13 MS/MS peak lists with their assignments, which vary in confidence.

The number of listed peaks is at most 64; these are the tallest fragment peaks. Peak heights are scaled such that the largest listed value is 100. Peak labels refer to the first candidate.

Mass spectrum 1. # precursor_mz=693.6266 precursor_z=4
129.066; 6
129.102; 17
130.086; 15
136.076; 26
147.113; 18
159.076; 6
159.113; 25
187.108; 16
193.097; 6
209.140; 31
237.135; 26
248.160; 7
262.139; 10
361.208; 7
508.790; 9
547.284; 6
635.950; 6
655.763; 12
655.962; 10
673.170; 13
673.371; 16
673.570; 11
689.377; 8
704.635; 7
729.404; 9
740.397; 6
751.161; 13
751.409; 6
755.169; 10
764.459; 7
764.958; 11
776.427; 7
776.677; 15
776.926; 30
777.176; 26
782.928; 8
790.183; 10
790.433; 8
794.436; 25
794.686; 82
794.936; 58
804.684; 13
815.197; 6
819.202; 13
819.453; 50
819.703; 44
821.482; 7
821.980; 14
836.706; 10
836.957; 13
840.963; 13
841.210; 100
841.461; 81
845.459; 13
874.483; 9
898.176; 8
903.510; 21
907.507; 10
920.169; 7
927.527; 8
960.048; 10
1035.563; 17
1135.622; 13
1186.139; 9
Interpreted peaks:
147.113 y1+ +K
248.160 y2+ +T
927.527 y16++
1035.563 y18++ +SE
1135.622 y20++ +SL
1186.139 y21++ +T
845.459 y22+++ +Y
237.135 b2+ +HV
129.102 y1-H2O+
130.086 y1-NH3+
209.140 a2+
136.076 imm(Y)
Suggested sequence: HVYTSLSEIQAERELEIARSPLTK at M+1
Chance of being right: 90%
Modified residues: none | Matched intensity: 18% | Source protein: Striatin-interacting protein 1 (LOC113500551, A0A7E5W910)

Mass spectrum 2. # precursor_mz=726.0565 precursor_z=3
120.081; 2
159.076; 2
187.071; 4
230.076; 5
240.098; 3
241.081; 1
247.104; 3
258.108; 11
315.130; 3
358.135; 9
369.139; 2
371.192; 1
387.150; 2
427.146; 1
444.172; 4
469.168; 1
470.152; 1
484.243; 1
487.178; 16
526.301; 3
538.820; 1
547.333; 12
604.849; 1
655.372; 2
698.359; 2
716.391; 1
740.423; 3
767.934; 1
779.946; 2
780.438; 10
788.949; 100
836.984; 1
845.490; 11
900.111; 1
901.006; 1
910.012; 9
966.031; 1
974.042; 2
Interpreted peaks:
547.333 y10++
604.849 y11++ +D
655.372 y12++ +T
740.423 y14++ +GL
788.949 y15++ +P
845.490 y16++ +I
910.012 y17++ +E
974.042 y18++ +Q
230.076 b2+ +[Carbamyl]-GE
358.135 b3+ +Q
487.178 b4+ +E
538.820 y10-NH3++
779.946 y15-H2O++
780.438 y15-NH3++
836.984 y16-NH3++
901.006 y17-H2O++
469.168 b4-H2O+
470.152 b4-NH3+
240.098 internal EQ-H2O
258.108 internal EQ
369.139 internal EQE-H2O
371.192 internal QEI
387.150 internal EQE
484.243 internal PGLTD
Suggested sequence: [Carbamyl]-GEQEIPGLTDGNVPRRLGPK
Chance of being right: 35%

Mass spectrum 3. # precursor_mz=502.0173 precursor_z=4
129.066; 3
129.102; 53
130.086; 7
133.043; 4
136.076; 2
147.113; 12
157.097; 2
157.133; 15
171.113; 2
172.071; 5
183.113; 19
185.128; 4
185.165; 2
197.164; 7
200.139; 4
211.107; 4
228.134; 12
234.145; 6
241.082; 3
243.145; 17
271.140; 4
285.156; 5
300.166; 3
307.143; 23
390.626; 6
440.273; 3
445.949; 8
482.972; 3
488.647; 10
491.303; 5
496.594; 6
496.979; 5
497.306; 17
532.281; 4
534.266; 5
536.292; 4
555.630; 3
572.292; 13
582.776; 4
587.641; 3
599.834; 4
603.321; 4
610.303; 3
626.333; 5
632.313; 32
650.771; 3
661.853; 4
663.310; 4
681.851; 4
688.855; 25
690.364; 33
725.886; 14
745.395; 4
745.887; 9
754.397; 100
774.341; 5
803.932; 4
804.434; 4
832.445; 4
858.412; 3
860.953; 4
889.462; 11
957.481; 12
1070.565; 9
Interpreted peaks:
147.113 y1+ +K
183.113 y3++ +FA
661.853 y12++
690.364 y13++ +G
725.886 y14++ +A
803.932 y16++ +VG
536.292 y16+++
832.445 y17++ +G
860.953 y18++ +G
889.462 y19++ +G
228.134 b2+ +[Carbamyl]-AL
285.156 b3+ +G
129.102 y1-H2O+
130.086 y1-NH3+
681.851 y13-NH3++
745.395 y15-H2O++
745.887 y15-NH3++
200.139 a2+
129.066 internal GA
157.097 internal GV
171.113 internal LG
172.071 internal GGG
271.140 internal GGGV
804.434 y16++ M+1
Suggested sequence: [Carbamyl]-ALGGGVGAGAGAPRRHPDFAK
Chance of being right: 70%

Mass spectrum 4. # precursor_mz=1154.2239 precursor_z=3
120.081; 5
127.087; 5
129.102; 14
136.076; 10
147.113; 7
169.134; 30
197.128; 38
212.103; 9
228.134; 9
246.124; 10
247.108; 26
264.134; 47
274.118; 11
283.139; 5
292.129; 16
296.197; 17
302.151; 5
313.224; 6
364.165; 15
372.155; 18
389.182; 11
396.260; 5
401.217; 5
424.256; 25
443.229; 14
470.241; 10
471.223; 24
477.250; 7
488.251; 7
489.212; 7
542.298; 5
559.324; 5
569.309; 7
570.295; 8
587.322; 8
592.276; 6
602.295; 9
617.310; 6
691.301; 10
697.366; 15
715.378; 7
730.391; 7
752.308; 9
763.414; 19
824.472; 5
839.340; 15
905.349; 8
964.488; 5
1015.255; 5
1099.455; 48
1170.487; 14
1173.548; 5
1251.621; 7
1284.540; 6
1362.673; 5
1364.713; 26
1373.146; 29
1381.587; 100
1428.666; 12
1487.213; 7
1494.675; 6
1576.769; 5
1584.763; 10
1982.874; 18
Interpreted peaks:
147.113 y1+ +K
364.165 y3+ +C[Carbamidomethyl]G
477.250 y4+ +I
592.276 y5+ +D
752.308 y6+ +C[Carbamidomethyl]
839.340 y7+ +S
1099.455 y9+ +PY
1170.487 y10+ +A
1284.540 y11+ +N
1381.587 y12+ +P
691.301 y12++
1494.675 y13+ +I
1982.874 y17+
1373.146 y24++
1584.763 y28++
292.129 b2+ +QY
389.182 b3+ +P
488.251 b4+ +V
587.322 b5+ +V
715.378 b6+ +Q
129.102 y1-H2O+
1428.666 y25-NH3++
274.118 b2-H2O+
372.155 b3-NH3+
470.241 b4-H2O+
471.223 b4-NH3+
569.309 b5-H2O+
570.295 b5-NH3+
697.366 b6-H2O+
730.391 b13-H2O++
264.134 a2+
559.324 a5+
169.134 internal PV-CO
197.128 internal PV
212.103 internal PN
228.134 internal VQ
283.139 internal QPG
296.197 internal PVV
302.151 internal PGF
401.217 internal PGFV
424.256 internal PVVQ
489.212 internal PNYN
602.295 internal PNYNI
120.081 imm(F)
136.076 imm(Y)
Suggested sequence: QYPVVQPGFVSFKPNYNIPNAPYSC[Carbamidomethyl]DIC[Carbamidomethyl]GK at M+1
Chance of being right: 99%
Modified residues: carbamidomethylation on C25 and carbamidomethylation on C28 | Matched intensity: 80% | Source protein: Zinc finger protein Xfin-like (LOC113504581, A0A7E5WRG6)

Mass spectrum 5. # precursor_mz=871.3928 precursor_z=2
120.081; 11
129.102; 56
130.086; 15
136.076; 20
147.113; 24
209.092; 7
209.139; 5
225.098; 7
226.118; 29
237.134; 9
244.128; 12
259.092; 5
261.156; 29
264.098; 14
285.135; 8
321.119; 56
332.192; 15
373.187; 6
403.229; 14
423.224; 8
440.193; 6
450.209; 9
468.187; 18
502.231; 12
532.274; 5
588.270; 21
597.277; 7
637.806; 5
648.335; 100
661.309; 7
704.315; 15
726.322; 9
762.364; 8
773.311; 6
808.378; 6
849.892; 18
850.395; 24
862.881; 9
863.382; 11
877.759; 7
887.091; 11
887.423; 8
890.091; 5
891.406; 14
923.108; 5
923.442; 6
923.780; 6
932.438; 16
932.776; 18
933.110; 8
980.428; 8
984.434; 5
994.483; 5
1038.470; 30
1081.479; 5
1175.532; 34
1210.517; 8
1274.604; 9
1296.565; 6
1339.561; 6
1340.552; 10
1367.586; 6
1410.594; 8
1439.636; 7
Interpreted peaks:
147.113 y1+ +K
261.156 y2+ +N
332.192 y3+ +A
403.229 y4+ +A
532.274 y5+ +E
661.309 y6+ +E
762.364 y7+ +T
891.406 y8+ +E
1038.470 y9+ +F
1175.532 y10+ +H
588.270 y10++
1274.604 y11+ +V
637.806 y11++
264.098 b2+ +[Carbamyl]-GY
321.119 b3+ +G
468.187 b4+ +F
704.315 b6+ +VH
980.428 b8+ +FE
1081.479 b9+ +T
1210.517 b10+ +E
1339.561 b11+ +E
1410.594 b12+ +A
129.102 y1-H2O+
130.086 y1-NH3+
244.128 y2-NH3+
440.193 a4+
862.881 p-NH3++
209.139 internal VH-CO
237.134 internal VH
259.092 internal EE
285.135 internal HF
120.081 imm(F)
136.076 imm(Y)
863.382 p-NH3++ M+1
Suggested sequence: [Carbamyl]-GYGFVHFETEEAANK
Chance of being right: 85%
Modified residues: carbamylation on the N-terminus | Matched intensity: 58% | Source protein: Polyadenylate-binding protein (LOC113496349, A0A7E5VT50)

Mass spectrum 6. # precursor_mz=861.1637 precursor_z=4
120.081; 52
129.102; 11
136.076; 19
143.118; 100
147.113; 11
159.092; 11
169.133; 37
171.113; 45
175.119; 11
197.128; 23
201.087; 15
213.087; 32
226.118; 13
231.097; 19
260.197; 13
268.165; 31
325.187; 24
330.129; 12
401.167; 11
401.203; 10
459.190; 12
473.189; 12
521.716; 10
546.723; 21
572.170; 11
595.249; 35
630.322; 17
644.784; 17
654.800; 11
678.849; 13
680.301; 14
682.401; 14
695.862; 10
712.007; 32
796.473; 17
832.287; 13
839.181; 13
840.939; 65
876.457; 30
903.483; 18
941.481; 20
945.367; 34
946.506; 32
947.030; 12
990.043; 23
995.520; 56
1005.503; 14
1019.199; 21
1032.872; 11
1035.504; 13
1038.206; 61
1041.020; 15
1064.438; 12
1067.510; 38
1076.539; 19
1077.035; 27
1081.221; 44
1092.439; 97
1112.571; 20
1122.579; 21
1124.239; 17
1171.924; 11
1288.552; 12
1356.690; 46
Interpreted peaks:
147.113 y1+ +K
260.197 y2+ +I
1122.579 y10+
630.322 y11++ +H
1356.690 y12+ +P
678.849 y12++
840.939 y15++ +PLN
876.457 y16++ +A
1005.503 y18++ +EE
1041.020 y19++ +A
1076.539 y20++ +A
572.170 b4+
832.287 b6+ +PY
945.367 b7+ +L
473.189 b7++
1092.439 b8+ +F
546.723 b8++
595.249 b9++ +P
1288.552 b10+ +V
644.784 b10++
680.301 b11++ +A
129.102 y1-H2O+
1064.438 a8+
268.165 internal PVA
325.187 internal PLN
330.129 internal AEE
401.167 internal AAEE
120.081 imm(F)
136.076 imm(Y)
1077.035 y20++ M+1
Suggested sequence: C[Carbamidomethyl]C[Carbamidomethyl]NHPYLFPVAAEEAPLNPHGNYDTQALIK at M+2
Chance of being right: 99%
Modified residues: carbamidomethylation on C1 and carbamidomethylation on C2 | Matched intensity: 47% | Source protein: Chromodomain-helicase-DNA-binding protein Mi-2 homolog isoform X1 (LOC113504594, A0A7E5WPT3)

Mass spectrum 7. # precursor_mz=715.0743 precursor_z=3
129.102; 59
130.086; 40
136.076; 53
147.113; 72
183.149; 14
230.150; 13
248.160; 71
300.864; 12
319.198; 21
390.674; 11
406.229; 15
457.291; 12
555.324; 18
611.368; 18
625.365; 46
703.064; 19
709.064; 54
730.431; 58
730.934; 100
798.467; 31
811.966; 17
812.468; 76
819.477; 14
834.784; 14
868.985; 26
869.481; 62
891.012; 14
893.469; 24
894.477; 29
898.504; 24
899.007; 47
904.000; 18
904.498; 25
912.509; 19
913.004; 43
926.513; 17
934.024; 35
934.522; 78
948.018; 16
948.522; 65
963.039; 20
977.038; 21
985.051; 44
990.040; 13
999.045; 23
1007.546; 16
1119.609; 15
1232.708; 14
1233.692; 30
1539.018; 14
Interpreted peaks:
147.113 y1+ +K
248.160 y2+ +T
319.198 y3+ +A
406.229 y4+ +S
893.469 y8+
625.365 b9++
730.431 b11++ +PL
811.966 b12++ +Y
868.985 b13++ +N
912.509 b14++ +S
948.018 b15++ +A
129.102 y1-H2O+
130.086 y1-NH3+
230.150 y2-H2O+
1119.609 b8-NH3+
990.040 b16-NH3++
709.064 p-NH3+++
136.076 imm(Y)
730.934 b11++ M+1
812.468 b12++ M+1
869.481 b13++ M+1
894.477 y8+ M+1
913.004 b14++ M+1
948.522 b15++ M+1
Suggested sequence: YWRFRTLLLPLYNSATK at M+1
Chance of being right: 85%
Modified residues: none | Matched intensity: 62% | Source protein: GATOR complex protein DEPDC5 isoform X1 (LOC113504386, A0A7E5WNV1)

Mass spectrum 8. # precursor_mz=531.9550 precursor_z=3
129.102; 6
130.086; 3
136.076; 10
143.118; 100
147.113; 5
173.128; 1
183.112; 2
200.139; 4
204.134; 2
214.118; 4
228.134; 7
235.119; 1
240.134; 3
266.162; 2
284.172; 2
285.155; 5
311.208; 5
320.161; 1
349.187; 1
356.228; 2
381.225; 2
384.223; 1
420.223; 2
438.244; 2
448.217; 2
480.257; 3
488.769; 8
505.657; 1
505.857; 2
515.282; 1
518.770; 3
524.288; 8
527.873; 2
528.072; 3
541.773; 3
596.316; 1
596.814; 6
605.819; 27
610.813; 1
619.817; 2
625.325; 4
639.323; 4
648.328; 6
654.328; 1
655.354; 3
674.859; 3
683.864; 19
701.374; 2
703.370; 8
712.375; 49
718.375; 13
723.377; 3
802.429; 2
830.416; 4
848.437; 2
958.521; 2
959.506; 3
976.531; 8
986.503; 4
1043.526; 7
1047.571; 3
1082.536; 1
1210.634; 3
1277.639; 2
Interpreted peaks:
147.113 y1+ +K
284.172 y2+ +H
381.225 y3+ +P
438.244 y4+ +G
723.377 y7+ +PST
976.531 y9+ +PR
488.769 y9++
1047.571 y10+ +A
524.288 y10++
1210.634 y11+ +Y
605.819 y11++
655.354 y12++ +V
683.864 y13++ +G
712.375 y14++ +G
228.134 b2+ +[Carbamidomethyl]-LG
285.155 b3+ +G
384.223 b4+ +V
129.102 y1-H2O+
130.086 y1-NH3+
266.162 y2-H2O+
958.521 y9-H2O+
959.506 y9-NH3+
480.257 y9-NH3++
515.282 y10-H2O++
596.814 y11-H2O++
674.859 y13-H2O++
703.370 y14-H2O++
143.118 a1+
200.139 a2+
356.228 a4+
214.118 internal GGV
235.119 internal PH
320.161 internal GVY
596.316 internal PRPSTG
136.076 imm(Y)
Suggested sequence: [Carbamidomethyl]-LGGVYAPRPSTGPHK
Chance of being right: 85%
Modified residues: carbamidomethylation on the N-terminus | Matched intensity: 78% | Source protein: 40S ribosomal protein S4 (LOC113495374, A0A7E5VNH5)

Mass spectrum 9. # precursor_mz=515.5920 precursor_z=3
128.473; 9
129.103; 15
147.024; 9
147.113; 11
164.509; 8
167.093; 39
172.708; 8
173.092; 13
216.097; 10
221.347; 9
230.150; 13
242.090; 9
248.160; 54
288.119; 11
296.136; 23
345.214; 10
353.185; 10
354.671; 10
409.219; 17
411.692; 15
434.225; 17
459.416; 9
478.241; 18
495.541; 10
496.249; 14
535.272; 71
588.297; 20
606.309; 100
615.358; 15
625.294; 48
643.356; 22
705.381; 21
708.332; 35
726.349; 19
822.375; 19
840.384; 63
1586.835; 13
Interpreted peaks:
147.113 y1+ +K
248.160 y2+ +T
434.225 y4+ +GE
535.272 y5+ +T
606.309 y6+ +A
705.381 y7+ +V
296.136 b2+ +[Carbamidomethyl]-HT
409.219 b3+ +L
496.249 b4+ +S
625.294 b5+ +E
840.384 b7+ +TN
129.103 y1-H2O+
230.150 y2-H2O+
588.297 y6-H2O+
478.241 b4-H2O+
708.332 b6-H2O+
354.671 b6-H2O++
822.375 b7-H2O+
411.692 b7-H2O++
167.093 a1+
173.092 internal AT
216.097 internal TN
288.119 internal TGE
Suggested sequence: [Carbamidomethyl]-HTLSETNVATGETK
Chance of being right: 60%
Competing matches: H[Carbamidomethyl]TLSETNVATGETK (prob. 15%)
Same sequence; the site is what is uncertain.

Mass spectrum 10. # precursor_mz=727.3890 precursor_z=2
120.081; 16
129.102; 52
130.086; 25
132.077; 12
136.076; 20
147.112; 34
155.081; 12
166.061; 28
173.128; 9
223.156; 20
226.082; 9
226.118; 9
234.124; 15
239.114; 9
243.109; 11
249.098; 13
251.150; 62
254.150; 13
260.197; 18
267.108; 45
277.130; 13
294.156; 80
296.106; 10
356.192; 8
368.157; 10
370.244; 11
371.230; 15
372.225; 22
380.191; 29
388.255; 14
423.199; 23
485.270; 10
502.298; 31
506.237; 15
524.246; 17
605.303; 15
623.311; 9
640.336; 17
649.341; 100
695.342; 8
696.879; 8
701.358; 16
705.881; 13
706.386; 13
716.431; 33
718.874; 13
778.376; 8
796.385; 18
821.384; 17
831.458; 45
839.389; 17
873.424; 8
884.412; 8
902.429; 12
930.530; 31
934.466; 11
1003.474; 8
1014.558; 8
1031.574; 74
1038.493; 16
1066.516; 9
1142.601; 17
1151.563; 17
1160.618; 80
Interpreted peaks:
147.112 y1+ +K
260.197 y2+ +L
388.255 y3+ +Q
502.298 y4+ +N
716.431 y6+ +TI
831.458 y7+ +D
930.530 y8+ +V
1031.574 y9+ +T
1160.618 y10+ +E
649.341 y11++ +H
294.156 b2+ +[Carbamyl]-IH
423.199 b3+ +E
524.246 b4+ +T
623.311 b5+ +V
839.389 b7+ +DT
1066.516 b9+ +IN
130.086 y1-NH3+
370.244 y3-H2O+
371.230 y3-NH3+
485.270 y4-NH3+
1142.601 y10-H2O+
640.336 y11-H2O++
506.237 b4-H2O+
605.303 b5-H2O+
821.384 b7-H2O+
934.466 b8-H2O+
129.102 a1+
718.874 p-NH3++
239.114 internal HE-CO
243.109 internal NQ
249.098 internal HE-H2O
267.108 internal HE
356.192 internal INQ
368.157 internal HET
Suggested sequence: [Carbamyl]-IHETVDTINQLK
Chance of being right: 90%
Modified residues: carbamylation on the N-terminus | Matched intensity: 67% | Source protein: Brahma-associated protein of 60 kDa isoform X1 (LOC113508807, A0A7E5X4V9)

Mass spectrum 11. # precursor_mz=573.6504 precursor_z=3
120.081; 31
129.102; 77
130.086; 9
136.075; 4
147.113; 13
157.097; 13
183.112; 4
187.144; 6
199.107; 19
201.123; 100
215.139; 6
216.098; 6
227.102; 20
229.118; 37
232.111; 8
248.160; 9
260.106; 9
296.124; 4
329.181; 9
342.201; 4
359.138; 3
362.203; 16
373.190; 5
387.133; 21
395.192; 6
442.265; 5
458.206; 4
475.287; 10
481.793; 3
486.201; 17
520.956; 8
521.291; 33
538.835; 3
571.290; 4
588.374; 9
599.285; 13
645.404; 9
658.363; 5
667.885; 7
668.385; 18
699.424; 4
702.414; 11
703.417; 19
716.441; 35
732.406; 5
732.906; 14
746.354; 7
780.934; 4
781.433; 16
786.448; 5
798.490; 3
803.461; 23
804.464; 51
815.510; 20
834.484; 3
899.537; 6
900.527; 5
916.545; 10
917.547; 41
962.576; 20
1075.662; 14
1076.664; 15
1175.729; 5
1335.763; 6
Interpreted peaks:
147.113 y1+ +K
248.160 y2+ +T
645.404 y5+ +QRL
716.441 y6+ +A
815.510 y7+ +V
962.576 y8+ +F
481.793 y8++
1075.662 y9+ +L
667.885 y11++ +C[Carbamidomethyl]V
732.406 y12++ +E
780.934 y13++ +P
520.956 y13+++
157.097 b2+ +GV
130.086 y1-NH3+
798.490 y7-NH3+
129.102 a2+
373.190 internal C[Carbamidomethyl]VL
387.133 internal PEC[Carbamidomethyl]
486.201 internal VPEC[Carbamidomethyl]
599.285 internal PEC[Carbamidomethyl]VL
746.354 internal PEC[Carbamidomethyl]VLF
120.081 imm(F)
521.291 y13+++ M+1
668.385 y11++ M+1
732.906 y12++ M+1
781.433 y13++ M+1
1076.664 y9+ M+1
Suggested sequence: GVPEC[Carbamidomethyl]VLFVAQRLTK at M+2
Chance of being right: 90%
Modified residues: carbamidomethylation on C5 | Matched intensity: 47% | Source protein: Rho guanine nucleotide exchange factor 28 (LOC113495890, A0A7E5VQY6)

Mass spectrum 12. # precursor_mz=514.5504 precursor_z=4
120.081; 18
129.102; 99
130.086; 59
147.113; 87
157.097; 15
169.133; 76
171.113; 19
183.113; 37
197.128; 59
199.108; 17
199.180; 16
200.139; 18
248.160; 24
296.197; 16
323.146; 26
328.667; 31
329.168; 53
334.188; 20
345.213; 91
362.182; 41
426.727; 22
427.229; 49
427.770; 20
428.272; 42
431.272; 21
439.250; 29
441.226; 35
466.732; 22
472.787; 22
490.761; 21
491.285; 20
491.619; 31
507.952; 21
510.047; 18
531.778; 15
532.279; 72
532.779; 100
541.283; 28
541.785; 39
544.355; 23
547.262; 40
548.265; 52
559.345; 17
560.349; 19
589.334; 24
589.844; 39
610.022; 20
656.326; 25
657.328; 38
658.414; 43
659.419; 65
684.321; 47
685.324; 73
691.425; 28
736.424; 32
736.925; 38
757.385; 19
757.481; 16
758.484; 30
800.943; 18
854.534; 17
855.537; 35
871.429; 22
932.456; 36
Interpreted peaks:
147.113 y1+ +K
431.272 y4+ +ARG
544.355 y5+ +I
691.425 y6+ +F
472.787 y9++ +PGV
736.424 y13++
491.285 y13+++
800.943 y14++ +E
129.102 y1-H2O+
130.086 y1-NH3+
200.139 a2+
510.047 p-NH3++++
120.081 imm(F)
491.619 y13+++ M+1
736.925 y13++ M+1
Suggested sequence: QVIIEPHRHPGVFIARGK at M+1
Chance of being right: 90%
Modified residues: none | Matched intensity: 23% | Source protein: rRNA 2'-O-methyltransferase fibrillarin (LOC113505088, A0A7E5WRK5)

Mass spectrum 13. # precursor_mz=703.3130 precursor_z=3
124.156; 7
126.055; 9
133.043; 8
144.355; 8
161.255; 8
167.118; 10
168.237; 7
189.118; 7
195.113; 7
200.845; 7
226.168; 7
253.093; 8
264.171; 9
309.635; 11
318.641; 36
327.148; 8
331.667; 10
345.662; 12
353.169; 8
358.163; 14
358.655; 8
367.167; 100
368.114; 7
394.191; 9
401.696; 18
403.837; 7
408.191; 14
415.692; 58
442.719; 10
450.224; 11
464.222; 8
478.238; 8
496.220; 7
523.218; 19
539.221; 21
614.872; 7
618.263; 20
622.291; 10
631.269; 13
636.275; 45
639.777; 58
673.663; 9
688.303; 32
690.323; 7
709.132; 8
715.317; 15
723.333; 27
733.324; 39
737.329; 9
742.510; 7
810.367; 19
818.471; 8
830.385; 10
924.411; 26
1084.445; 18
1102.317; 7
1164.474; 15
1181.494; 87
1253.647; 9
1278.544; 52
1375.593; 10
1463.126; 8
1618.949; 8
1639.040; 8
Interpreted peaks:
408.191 y3+ +C[Carbamidomethyl]TK
523.218 y4+ +D
622.291 y5+ +V
723.333 y6+ +T
810.367 y7+ +S
924.411 y8+ +N
1084.445 y9+ +C[Carbamidomethyl]
1181.494 y10+ +P
1278.544 y11+ +P
639.777 y11++
1375.593 y12+ +P
688.303 y12++
539.221 b4+
636.275 b5+ +P
318.641 b5++
733.324 b6+ +P
367.167 b6++
830.385 b7+ +P
415.692 b7++
464.222 b8++ +P
353.169 y6-H2O++
1164.474 y10-NH3+
631.269 y11-NH3++
618.263 b5-H2O+
309.635 b5-H2O++
715.317 b6-H2O+
358.163 b6-H2O++
358.655 b6-NH3++
167.118 internal PP-CO
195.113 internal PP
253.093 internal HD
478.238 internal KHDP
133.043 imm(C(cam))
Suggested sequence: [Carbamyl]-DKHDPPPPPC[Carbamidomethyl]NSTVDC[Carbamidomethyl]TK
Chance of being right: 85%
Modified residues: carbamylation on the N-terminus, carbamidomethylation on C10 and carbamidomethylation on C16 | Matched intensity: 76% | Source protein: Pre-mRNA-processing factor 39 isoform X1 (LOC113504863, A0A7E5WSK8)

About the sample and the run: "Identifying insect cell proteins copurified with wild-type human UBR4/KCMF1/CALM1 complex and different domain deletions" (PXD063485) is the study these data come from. Sample origin: Trichoplusia ni. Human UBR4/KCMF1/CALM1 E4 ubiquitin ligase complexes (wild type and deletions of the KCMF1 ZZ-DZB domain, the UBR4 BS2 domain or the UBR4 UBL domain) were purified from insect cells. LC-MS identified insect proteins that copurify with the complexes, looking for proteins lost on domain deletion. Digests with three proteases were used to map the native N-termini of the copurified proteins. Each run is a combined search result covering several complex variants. Sample details: strain: High Five cells; material: purified recombinant human UBR4/KCMF1/CALM1 complex with copurified insect proteins; extract: HisTrap affinity and size-exclusion purification. The protein sample was treated with trypsin for digestion. Acquisition: HCD on Orbitrap Exploris 480.